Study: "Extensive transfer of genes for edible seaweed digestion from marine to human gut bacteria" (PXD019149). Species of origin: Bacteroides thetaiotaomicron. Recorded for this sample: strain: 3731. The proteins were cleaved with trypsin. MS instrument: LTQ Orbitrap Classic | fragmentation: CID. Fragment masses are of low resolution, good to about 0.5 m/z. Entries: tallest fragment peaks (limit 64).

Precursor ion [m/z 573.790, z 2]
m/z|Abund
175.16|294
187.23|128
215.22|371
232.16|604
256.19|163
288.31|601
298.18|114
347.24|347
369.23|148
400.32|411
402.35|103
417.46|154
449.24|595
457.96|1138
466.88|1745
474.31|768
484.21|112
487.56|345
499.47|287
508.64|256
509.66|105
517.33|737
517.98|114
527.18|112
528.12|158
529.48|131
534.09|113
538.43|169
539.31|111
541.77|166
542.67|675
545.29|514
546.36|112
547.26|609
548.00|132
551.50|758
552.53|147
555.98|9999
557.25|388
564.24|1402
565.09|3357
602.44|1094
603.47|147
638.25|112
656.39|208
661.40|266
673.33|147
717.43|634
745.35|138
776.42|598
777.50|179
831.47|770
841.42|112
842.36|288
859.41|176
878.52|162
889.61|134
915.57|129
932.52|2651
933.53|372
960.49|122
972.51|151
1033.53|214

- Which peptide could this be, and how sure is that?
  * ITTNDQGELR | confident

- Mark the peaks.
  175.16 → y1
215.22 → b2
400.32 → y3-NH3
457.96 → y8-H2O++
466.88 → y8++
474.31 → y4
545.29 → b5
546.36 → b5 13C
565.09 → p-H2O++
602.44 → y5
603.47 → y5 13C
656.39 → b6-NH3
717.43 → y6
842.36 → b8-NH3
932.52 → y8
933.53 → y8 13C
1033.53 → y9

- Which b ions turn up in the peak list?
  b2 and b5.

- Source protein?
  Membrane protein (BatF92_00880, A0A679HAQ0), residues 441 to 450; number of other genes with the same peptide: 11.